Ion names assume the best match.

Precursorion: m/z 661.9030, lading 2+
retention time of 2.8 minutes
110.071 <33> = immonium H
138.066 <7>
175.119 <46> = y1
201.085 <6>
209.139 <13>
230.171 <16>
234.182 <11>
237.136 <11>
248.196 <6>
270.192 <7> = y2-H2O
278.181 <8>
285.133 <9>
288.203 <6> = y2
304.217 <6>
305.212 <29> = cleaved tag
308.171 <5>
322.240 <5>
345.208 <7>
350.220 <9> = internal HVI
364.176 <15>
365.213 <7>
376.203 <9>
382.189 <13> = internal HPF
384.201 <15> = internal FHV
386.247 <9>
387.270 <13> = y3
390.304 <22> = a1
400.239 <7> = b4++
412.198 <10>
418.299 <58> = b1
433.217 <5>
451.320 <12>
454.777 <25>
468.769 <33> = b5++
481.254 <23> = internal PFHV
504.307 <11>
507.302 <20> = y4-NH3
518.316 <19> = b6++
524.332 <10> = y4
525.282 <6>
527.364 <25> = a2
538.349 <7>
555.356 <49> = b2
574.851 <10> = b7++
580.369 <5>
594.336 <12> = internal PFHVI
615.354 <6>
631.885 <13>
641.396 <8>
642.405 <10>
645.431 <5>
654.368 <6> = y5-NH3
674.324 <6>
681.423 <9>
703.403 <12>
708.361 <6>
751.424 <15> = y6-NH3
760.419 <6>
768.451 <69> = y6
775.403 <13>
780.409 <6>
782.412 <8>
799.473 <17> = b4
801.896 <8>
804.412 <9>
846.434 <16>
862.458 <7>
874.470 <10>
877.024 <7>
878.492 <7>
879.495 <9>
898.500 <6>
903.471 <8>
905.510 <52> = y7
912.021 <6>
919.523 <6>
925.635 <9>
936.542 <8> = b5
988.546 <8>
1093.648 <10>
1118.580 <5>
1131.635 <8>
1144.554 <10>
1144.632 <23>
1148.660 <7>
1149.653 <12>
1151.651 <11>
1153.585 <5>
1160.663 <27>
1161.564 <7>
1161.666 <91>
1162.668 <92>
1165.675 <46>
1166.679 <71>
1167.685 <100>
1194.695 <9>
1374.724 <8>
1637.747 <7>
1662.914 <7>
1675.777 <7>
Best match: (tmtpro)-LHPFHVIR
Conf.: secure, 98%
Modified residues: a TMTpro tag on the N-terminus
Formula: C57[13C]7H100N16[15N]2O12
Matched intensity: 38%
Backbone bonds with an ion: 6 of 7
Residues the ladder does not order: P3-F4

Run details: The sample analysed here came from Homo sapiens. Proteins were digested with trypsin. Instrument: Orbitrap Astral; fragmentation: HCD.